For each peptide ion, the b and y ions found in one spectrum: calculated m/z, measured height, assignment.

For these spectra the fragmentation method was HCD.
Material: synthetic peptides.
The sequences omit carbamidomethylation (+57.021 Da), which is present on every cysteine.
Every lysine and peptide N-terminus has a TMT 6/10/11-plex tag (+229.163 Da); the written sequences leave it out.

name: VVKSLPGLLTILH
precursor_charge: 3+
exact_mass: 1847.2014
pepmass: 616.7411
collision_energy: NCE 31
peak 156.077 / 82 (y1), peak 269.161 / 36 (y2), peak 329.239 / 2 (b1), peak 382.245 / 4 (y3), peak 393.286 / 1 (b3 2+)
peak 436.802 / 3 (b4 2+), peak 483.293 / 3 (y4), peak 493.344 / 24 (b5 2+), peak 570.381 / 11 (b7 2+), peak 596.377 / 2 (y5)
peak 626.923 / 37 (b8 2+), peak 683.465 / 41 (b9 2+), peak 733.989 / 100 (b10 2+), peak 760.492 / 1 (y12 2+), peak 790.531 / 36 (b11 2+)
peak 847.073 / 27 (b12 2+), peak 863.535 / 3 (y8), peak 985.681 / 4 (b5)
END

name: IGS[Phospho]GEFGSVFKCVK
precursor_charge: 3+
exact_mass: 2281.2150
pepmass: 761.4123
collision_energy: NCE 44
peak 343.254 / 56 (b1), peak 376.276 / 100 (y1), peak 400.276 / 25 (b2), peak 475.344 / 22 (y2), peak 496.820 / 8 (y4 2+)
peak 570.354 / 13 (y5 2+), peak 635.375 / 38 (y3), peak 691.915 / 9 (y8 2+), peak 765.449 / 7 (y9 2+), peak 858.481 / 6 (y11 2+)
peak 992.633 / 9 (y4), peak 1139.701 / 8 (y5), peak 1382.823 / 4 (y8)
END

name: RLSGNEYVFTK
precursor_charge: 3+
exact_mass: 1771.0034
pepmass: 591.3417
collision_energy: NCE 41
peak 193.639 / 4 (b1 2+), peak 293.697 / 1 (b3 2+), peak 322.208 / 4 (b4 2+), peak 376.276 / 45 (y1), peak 379.230 / 20 (b5 2+)
peak 386.271 / 5 (b1), peak 443.751 / 100 (b6 2+), peak 477.323 / 68 (y2), peak 525.282 / 43 (b7 2+), peak 574.817 / 9 (b8 2+)
peak 586.387 / 1 (b3), peak 624.392 / 77 (y3), peak 643.409 / 4 (b4), peak 648.351 / 2 (b9 2+), peak 723.460 / 24 (y4)
peak 757.452 / 14 (b5), peak 886.494 / 51 (b6), peak 1049.558 / 15 (b7), peak 1148.626 / 4 (b8)
END

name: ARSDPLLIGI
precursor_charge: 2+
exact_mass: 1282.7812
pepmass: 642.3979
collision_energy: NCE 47
peak 132.102 / 12 (y1), peak 189.123 / 16 (y2), peak 301.207 / 9 (b1), peak 378.714 / 41 (b5 2+), peak 415.292 / 12 (y4)
peak 435.256 / 44 (b6 2+), peak 457.308 / 9 (b2), peak 491.798 / 9 (b7 2+), peak 492.298 / 6 (y9 2+), peak 544.340 / 6 (b3)
peak 659.367 / 100 (b4), peak 756.420 / 9 (b5), peak 869.504 / 22 (b6), peak 982.588 / 6 (b7), peak 983.588 / 3 (y9)
END

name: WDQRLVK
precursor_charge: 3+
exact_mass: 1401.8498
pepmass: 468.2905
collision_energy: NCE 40
peak 372.768 / 2 (y4 2+), peak 376.276 / 70 (y1), peak 408.222 / 11 (b4 2+), peak 416.250 / 21 (b1), peak 436.798 / 81 (y5 2+)
peak 464.764 / 3 (b5 2+), peak 475.344 / 45 (y2), peak 494.311 / 3 (y6 2+), peak 514.298 / 2 (b6 2+), peak 531.276 / 100 (b2)
peak 588.428 / 28 (y3), peak 659.335 / 9 (b3)
END

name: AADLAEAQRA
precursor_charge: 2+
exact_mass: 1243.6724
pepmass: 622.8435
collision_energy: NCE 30
peak 246.156 / 5 (y2), peak 301.207 / 30 (b1), peak 372.244 / 14 (b2), peak 374.215 / 7 (y3), peak 445.252 / 51 (y4)
peak 487.271 / 100 (b3), peak 574.294 / 5 (y5), peak 578.320 / 46 (b9 2+), peak 600.355 / 19 (b4), peak 645.331 / 8 (y6)
peak 671.393 / 21 (b5), peak 758.416 / 46 (y7), peak 800.435 / 33 (b6), peak 871.472 / 12 (b7), peak 873.442 / 7 (y8)
peak 944.480 / 11 (y9), peak 999.531 / 4 (b8)
END

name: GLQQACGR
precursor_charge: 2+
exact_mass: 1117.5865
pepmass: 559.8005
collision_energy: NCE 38
peak 175.119 / 100 (y1), peak 232.140 / 26 (y2), peak 287.192 / 26 (b1), peak 400.276 / 30 (b2), peak 463.208 / 24 (y4)
peak 528.334 / 46 (b3), peak 591.267 / 18 (y5), peak 656.393 / 72 (b4), peak 719.325 / 33 (y6), peak 727.430 / 71 (b5)
peak 832.409 / 13 (y7), peak 887.461 / 40 (b6)
END

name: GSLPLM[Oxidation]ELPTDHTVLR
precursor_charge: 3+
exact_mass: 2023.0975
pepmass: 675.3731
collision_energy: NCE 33
peak 175.119 / 7 (y1), peak 288.203 / 3 (y2), peak 313.193 / 3 (y5 2+), peak 370.706 / 2 (y6 2+), peak 374.224 / 5 (b2)
peak 387.271 / 3 (y3), peak 421.230 / 4 (y7 2+), peak 469.756 / 52 (y8 2+), peak 487.308 / 65 (b3), peak 488.319 / 19 (y4)
peak 526.298 / 10 (y9 2+), peak 584.361 / 3 (b4), peak 625.378 / 28 (y5), peak 664.337 / 2 (y11 2+), peak 697.445 / 67 (b5)
peak 740.405 / 7 (y6), peak 769.406 / 2 (y13 2+), peak 841.453 / 9 (y7), peak 844.480 / 7 (b6), peak 938.505 / 100 (y8)
peak 973.523 / 22 (b7), peak 1051.589 / 6 (y9), peak 1086.607 / 5 (b8), peak 1180.632 / 5 (y10)
END